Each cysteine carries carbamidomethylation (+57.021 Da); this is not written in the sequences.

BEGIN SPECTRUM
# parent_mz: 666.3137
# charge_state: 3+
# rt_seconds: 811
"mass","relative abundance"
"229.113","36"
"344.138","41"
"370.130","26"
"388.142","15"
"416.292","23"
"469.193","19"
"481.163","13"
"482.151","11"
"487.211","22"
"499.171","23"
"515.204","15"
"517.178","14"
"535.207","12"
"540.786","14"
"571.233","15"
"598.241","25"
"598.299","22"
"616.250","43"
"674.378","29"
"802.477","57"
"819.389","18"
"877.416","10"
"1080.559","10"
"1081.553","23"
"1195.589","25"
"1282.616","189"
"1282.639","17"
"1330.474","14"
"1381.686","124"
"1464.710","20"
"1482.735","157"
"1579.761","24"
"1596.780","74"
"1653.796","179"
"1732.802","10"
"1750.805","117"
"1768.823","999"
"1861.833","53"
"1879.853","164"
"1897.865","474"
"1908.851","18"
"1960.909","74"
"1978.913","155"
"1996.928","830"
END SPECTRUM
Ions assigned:
229.11 b2
344.14 b3
388.14 int DGNT
416.29 y3
487.21 a5
515.20 b5
540.79 y8++
598.24 b6-H2O
598.30 y9++
616.25 b6
674.38 y5
802.48 y6
1080.56 y8
1195.59 y9
1282.62 y10
1381.69 y11
1464.71 y12-H2O
1482.74 y12
1579.76 y13-NH3
1596.78 y13
1653.80 y14
1750.81 y15-H2O
1768.82 y15
1879.85 y16-H2O
1897.87 y16
1996.93 precursor
Likeliest peptide: VEDGNTVSDYDKEEIKR
Chance of being right: 0.99
Mods: none
Calculated mass: 1995.9385 Da
Error: -9.6 ppm
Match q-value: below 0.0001
Measured neutral mass: 1995.919 Da
Residues the ladder does not order: Y10-D11, I15-R17

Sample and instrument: The enzyme used for digestion was trypsin.